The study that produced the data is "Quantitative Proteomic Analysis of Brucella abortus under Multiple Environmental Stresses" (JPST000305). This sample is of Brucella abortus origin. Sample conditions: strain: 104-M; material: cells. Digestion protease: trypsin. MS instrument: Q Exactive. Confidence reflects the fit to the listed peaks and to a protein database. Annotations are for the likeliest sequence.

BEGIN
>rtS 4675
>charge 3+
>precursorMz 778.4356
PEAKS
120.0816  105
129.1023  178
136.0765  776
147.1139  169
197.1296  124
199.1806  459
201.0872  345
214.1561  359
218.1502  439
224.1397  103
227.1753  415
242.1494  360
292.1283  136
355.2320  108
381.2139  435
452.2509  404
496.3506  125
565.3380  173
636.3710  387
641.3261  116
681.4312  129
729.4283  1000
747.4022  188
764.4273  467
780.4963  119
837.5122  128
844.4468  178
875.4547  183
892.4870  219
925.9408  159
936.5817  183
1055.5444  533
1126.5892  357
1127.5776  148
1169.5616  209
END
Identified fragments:
* 147.1139 = y1 +K
* 218.1502 = y2 +A
* 381.2139 = y3 +Y
* 452.2509 = y4 +A
* 565.3380 = y5 +L
* 636.3710 = y6 +A
* 764.4273 = y7 +Q
* 892.4870 = y8 +Q
* 1055.5444 = y9 +Y
* 1126.5892 = y10 +A
* 227.1753 = b2 +LL
* 496.3506 = b5 +VGI
* 681.4312 = b7 +QG
* 780.4963 = b8 +V
* 837.5122 = b9 +G
* 936.5817 = b10 +V
* 129.1023 = y1-H2O
* 747.4022 = y7-NH3
* 875.4547 = y8-NH3
* 199.1806 = a2
* 201.0872 = int(AE)
* 214.1561 = int(IQ-CO)
* 242.1494 = int(IQ)
* 292.1283 = int(YQ)
* 136.0765 = immonium Y
Top candidate: LLVGIQGVGVAEAAYQQALAYAK
Estimated probability: 99%
Mods: none
Chemical formula: C107H173N27O31
Calculated mass: 2332.2791 Da
Precursor error: +2.5 ppm
Source protein: 3-methylmercaptopropionyl-CoA dehydrogenase (BruAb1_0435, Q57EV3)
Position in protein: 303-325
Taxon: Brucella abortus
Order not fixed by the main ion series: V3-I5, Q6-G7, A11-A13